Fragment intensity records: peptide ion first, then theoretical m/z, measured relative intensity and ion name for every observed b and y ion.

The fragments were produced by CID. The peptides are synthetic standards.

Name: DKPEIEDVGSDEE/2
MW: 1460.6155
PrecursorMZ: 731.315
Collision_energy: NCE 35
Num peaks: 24
244.129 6 b2
277.103 5 y2
341.182 2 b3
392.130 4 y3
414.193 1 b7^2
470.225 8 b4
479.162 5 y4
536.183 43 y5
583.309 34 b5
593.267 9 b11^2
635.252 21 y6
657.788 50 b12^2
673.802 8 y12^2
712.351 27 b6
750.279 19 y7
827.378 25 b7
879.321 35 y8
926.447 100 b8
983.468 13 b9
992.405 10 y9
1070.500 15 b10
1185.527 22 b11
1218.501 67 y11
1314.570 13 b12

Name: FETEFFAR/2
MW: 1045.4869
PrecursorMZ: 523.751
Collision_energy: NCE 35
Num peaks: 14
175.119 2 y1
246.156 4 y2
277.118 38 b2
378.166 7 b3
385.695 3 y6^2
393.224 9 y3
507.209 5 b4
540.293 18 y4
654.277 4 b5
669.336 14 y5
770.383 100 y6
801.345 2 b6
872.383 2 b7
899.426 3 y7

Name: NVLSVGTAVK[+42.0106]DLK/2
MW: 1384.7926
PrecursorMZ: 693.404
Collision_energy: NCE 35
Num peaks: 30
214.119 7 b2
260.197 7 y2
327.203 18 b3
358.221 1 y6^2
375.224 16 y3
408.745 11 y7^2
414.235 10 b4
486.790 3 y9^2
513.303 9 b5
530.306 7 y10^2
545.329 26 y4
563.809 3 b11^2
570.325 9 b6
586.848 37 y11^2
620.351 3 b12^2
636.382 6 y12^2
644.398 26 y5
671.372 17 b7
715.435 20 y6
742.409 8 b8
816.483 21 y7
841.478 11 b9
873.504 100 y8
972.572 23 y9
1011.583 17 b10
1059.604 47 y10
1126.610 7 b11
1172.688 40 y11
1239.694 15 b12
1271.757 1 y12

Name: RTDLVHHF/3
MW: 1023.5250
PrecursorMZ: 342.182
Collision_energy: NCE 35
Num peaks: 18
166.086 34 y1
187.095 1 b3^2
220.606 17 y3^2
243.637 2 b4^2
258.156 5 b2
270.140 42 y4^2
293.171 5 b5^2
303.145 15 y2
326.682 83 y5^2
361.701 4 b6^2
373.183 82 b3
430.230 70 b7^2
434.719 2 y7^2
440.204 99 y3
486.267 100 b4
539.273 21 y4
585.336 8 b5
722.394 9 b6

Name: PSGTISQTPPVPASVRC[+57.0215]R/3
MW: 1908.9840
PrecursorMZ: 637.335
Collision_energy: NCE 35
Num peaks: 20
185.092 1 b2
242.114 2 b3
343.161 8 b4
423.224 11 y7^2
456.245 10 b5
521.285 4 y9^2
543.277 4 b6
569.811 100 y10^2
620.335 61 y11^2
671.336 4 b7
677.351 3 y5
684.364 31 y12^2
727.880 95 y13^2
772.384 6 b8
784.422 51 y14^2
834.946 10 y15^2
845.441 2 y7
863.457 47 y16^2
869.436 1 b9
906.973 37 y17^2

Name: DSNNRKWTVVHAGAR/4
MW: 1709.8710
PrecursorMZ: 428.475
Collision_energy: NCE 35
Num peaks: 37
175.119 15 y1
187.611 4 y4^2
203.066 4 b2
237.142 1 y7^3
246.156 3 y2
256.140 24 y5^2
270.824 3 y8^3
301.147 1 b7^3
303.178 40 y3
305.675 13 y6^2
332.851 7 y9^3
355.209 7 y7^2
358.178 3 b6^2
367.853 3 b9^3
374.215 100 y4
375.549 21 y10^3
405.733 25 y8^2
431.152 1 b4
446.562 70 b11^3
451.217 16 b7^2
465.597 9 y12^3
470.241 10 b12^3
489.248 10 b13^3
498.772 45 y9^2
501.741 7 b8^2
503.611 87 y13^3
511.274 28 y5
512.927 9 b14^3
532.622 22 y14^3
551.275 13 b9^2
587.253 16 b5
600.810 34 b10^2
610.342 13 y6
669.339 15 b11^2
697.892 1 y12^2
709.410 4 y7
715.348 7 b6

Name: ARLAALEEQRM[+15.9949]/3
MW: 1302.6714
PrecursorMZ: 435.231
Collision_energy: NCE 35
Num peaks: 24
166.053 8 y1
225.610 5 y3^2
228.146 4 b2
242.156 3 b5^2
290.131 28 y4^2
298.698 65 b6^2
322.154 31 y2
341.230 4 b3
354.653 57 y5^2
363.219 91 b7^2
411.195 19 y6^2
412.267 14 b4
427.740 3 b8^2
446.713 2 y7^2
450.213 68 y3
483.304 53 b5
491.769 38 b9^2
538.774 3 y9^2
569.820 34 b10^2
579.255 100 y4
596.388 72 b6
708.298 32 y5
725.430 30 b7
854.473 2 b8